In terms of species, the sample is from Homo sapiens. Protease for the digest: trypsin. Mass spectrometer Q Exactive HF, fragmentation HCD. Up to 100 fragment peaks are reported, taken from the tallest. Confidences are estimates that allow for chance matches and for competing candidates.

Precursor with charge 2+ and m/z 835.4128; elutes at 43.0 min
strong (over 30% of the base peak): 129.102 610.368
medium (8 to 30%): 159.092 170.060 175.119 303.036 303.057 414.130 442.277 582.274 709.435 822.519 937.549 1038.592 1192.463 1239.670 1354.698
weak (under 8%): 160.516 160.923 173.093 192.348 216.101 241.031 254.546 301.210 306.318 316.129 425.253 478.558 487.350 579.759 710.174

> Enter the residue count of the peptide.
It has 15 residues.

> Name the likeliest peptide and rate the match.
WEDSNTDLVPAPAVR
How sure: 99%

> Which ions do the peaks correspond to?
- W immonium, 159.092
- y1, 175.119
- b2, 316.129
- y4-NH3, 425.253
- y4, 442.277
- y6, 610.368
- y7, 709.435
- y8, 822.519
- y9, 937.549
- y10, 1038.592
- y12, 1239.670
- y13, 1354.698

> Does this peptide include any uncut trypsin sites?
No.

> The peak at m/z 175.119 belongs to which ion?
m/z 175.119 = y1; the last residue (R), charge 1+.

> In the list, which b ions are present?
b2.

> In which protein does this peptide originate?
Growth/differentiation factor 15 (GDF15, Q99988), residues 73 to 87.